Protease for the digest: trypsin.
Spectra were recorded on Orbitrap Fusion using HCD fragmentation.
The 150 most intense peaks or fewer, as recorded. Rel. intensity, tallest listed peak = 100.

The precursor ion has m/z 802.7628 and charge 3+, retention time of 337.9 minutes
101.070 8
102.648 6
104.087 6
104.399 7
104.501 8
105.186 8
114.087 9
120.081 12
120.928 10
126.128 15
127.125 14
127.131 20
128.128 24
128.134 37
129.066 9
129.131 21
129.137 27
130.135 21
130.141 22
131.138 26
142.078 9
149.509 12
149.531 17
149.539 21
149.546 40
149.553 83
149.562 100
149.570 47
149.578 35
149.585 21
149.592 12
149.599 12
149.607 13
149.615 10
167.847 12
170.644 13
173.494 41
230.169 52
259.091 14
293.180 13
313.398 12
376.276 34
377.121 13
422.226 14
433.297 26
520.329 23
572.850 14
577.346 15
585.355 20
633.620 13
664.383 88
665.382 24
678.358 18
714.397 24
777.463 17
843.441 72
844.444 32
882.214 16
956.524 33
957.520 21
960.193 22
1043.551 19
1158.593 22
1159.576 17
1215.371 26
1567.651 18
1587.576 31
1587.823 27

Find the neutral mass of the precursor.
That works out to 2405.267 Da: (m/z − 1.00728) × 3.

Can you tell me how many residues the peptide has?
Length: 18 residues.

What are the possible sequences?
(tmt)-NLQEEISDLTEQLGSSGK(tmt)
Posterior probability: 99%

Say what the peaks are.
101.07 [imm(Q)]; 126.13 [reporter]; 127.13 [reporter]; 127.13 [reporter]; 128.13 [reporter]; 128.13 [reporter]; 129.13 [reporter]; 129.14 [reporter]; 130.14 [reporter]; 130.14 [reporter]; 131.14 [reporter]; 230.17 [cleaved tag]; 376.28 [y1]; 433.30 [y2]; 520.33 [y3]; 585.36 [b3]; 664.38 [y5]; 665.38 [y5+i]; 714.40 [b4]; 777.46 [y6]; 843.44 [b5]; 844.44 [b5+i]; 956.52 [b6]; 957.52 [b6+i]; 1043.55 [b7]; 1158.59 [b8]

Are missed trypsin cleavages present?
The peptide contains none.

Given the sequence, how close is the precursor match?
The calculated value is m/z 802.7637, and the resulting error is -1.1 ppm.

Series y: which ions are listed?
y1, y2, y3, y5 and y6.